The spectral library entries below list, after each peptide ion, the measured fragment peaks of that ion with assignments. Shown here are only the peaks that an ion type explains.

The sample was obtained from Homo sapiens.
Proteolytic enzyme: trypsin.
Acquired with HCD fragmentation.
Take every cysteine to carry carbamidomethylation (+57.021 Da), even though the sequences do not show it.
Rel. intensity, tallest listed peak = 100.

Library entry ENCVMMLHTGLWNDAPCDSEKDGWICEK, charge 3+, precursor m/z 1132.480
159.092: 12 (immonium W)
216.098: 13 (a2)
359.171: 16 (y5-H2O²⁺)
386.114: 13 (b3-H2O)
404.124: 23 (b3)
436.187: 35 (y3)
485.182: 11 (b4-H2O)
503.192: 13 (b4)
549.272: 14 (y4)
616.223: 13 (b5-H2O)
626.288: 18 (y10²⁺)
792.372: 37 (y6)
812.344: 100 (y13²⁺)
847.862: 49 (y14²⁺)
905.374: 11 (y15²⁺)
907.400: 14 (y7)
1015.416: 22 (b8)
1055.439: 20 (y17²⁺)
1116.460: 13 (b9)
1126.477: 30 (prec-H2O³⁺)
1126.813: 75 (prec-NH3³⁺)
1140.491: 18 (y19²⁺)
1191.016: 20 (y20²⁺)
1250.531: 11 (y21-H2O²⁺)
1251.560: 24 (y10)
1259.544: 40 (y21²⁺)
1268.561: 15 (b11-H2O)
1316.086: 20 (y22²⁺)
1381.600: 13 (y23²⁺)
1382.107: 29 (y23²⁺ M+1)
1447.123: 21 (y24²⁺)
1447.629: 43 (y24²⁺ M+1)
1496.662: 15 (y25²⁺)
1576.673: 11 (y26²⁺)
1623.680: 50 (y13)
1701.727: 19 (b14)
1772.756: 30 (b15)
Estimated probability: 0.99

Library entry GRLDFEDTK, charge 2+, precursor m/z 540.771
120.081: 7 (immonium F)
129.103: 30 (y1-H2O)
130.087: 8 (y1-NH3)
147.113: 17 (y1)
197.104: 3 (b2-NH3)
214.130: 2 (b2)
217.082: 3 (internal-DT)
230.150: 10 (y2-H2O)
231.134: 1 (y2-NH3)
248.161: 56 (y2)
363.188: 4 (y3)
417.194: 1 (b7²⁺)
442.242: 13 (b4)
492.231: 1 (y4)
531.766: 13 (prec-H2O²⁺)
589.311: 4 (b5)
639.300: 5 (y5)
690.358: 2 (a6)
718.353: 12 (b6)
754.324: 1 (y6)
815.368: 1 (b7-H2O)
833.380: 100 (b7)
867.411: 3 (y7)
906.432: 3 (a8)
916.417: 4 (b8-H2O)
934.427: 11 (b8)
Estimated probability: 0.99

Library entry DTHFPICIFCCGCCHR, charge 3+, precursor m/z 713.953
175.119: 13 (y1)
183.149: 9 (internal-PI-CO)
211.144: 5 (internal-PI)
239.114: 5 (internal-TH)
246.127: 7 (internal-IC-CO)
257.140: 10 (internal-HF-CO)
274.122: 6 (internal-IC)
285.135: 15 (internal-HF)
312.178: 8 (y2)
336.131: 21 (b3-H2O)
345.135: 4 (y5²⁺)
354.142: 60 (b3)
371.176: 19 (internal-PIC)
386.183: 5 (internal-THF)
425.150: 8 (y6²⁺)
436.193: 14 (b7²⁺)
472.210: 10 (y3)
473.215: 15 (a4)
484.260: 8 (internal-PICI)
492.736: 4 (b8²⁺)
496.653: 4 (y7-NH3²⁺)
501.211: 44 (b4)
505.166: 16 (y7²⁺)
518.245: 5 (internal-FPIC)
578.700: 18 (y8²⁺)
598.262: 5 (b5)
631.329: 7 (internal-PICIF)
632.241: 9 (y4)
635.242: 3 (y9²⁺)
641.930: 13 (y14³⁺)
675.613: 4 (y15³⁺)
689.262: 45 (y5)
708.284: 4 (prec-NH3³⁺)
711.348: 24 (b6)
771.800: 7 (y11²⁺)
811.818: 4 (y12-NH3²⁺)
820.327: 98 (y12²⁺)
832.268: 5 (y6-NH3)
843.383: 4 (a7)
849.293: 65 (y6)
871.379: 37 (b7)
893.861: 42 (y13²⁺)
956.466: 5 (a8)
962.390: 3 (y14²⁺)
984.463: 30 (b8)
992.298: 7 (y7-NH3)
1009.324: 100 (y7)
1131.531: 12 (b9)
1139.367: 4 (y8-NH3)
1156.393: 86 (y8)
1269.477: 21 (y9)
1429.507: 17 (y10)
1542.592: 5 (y11)
Estimated probability: 0.99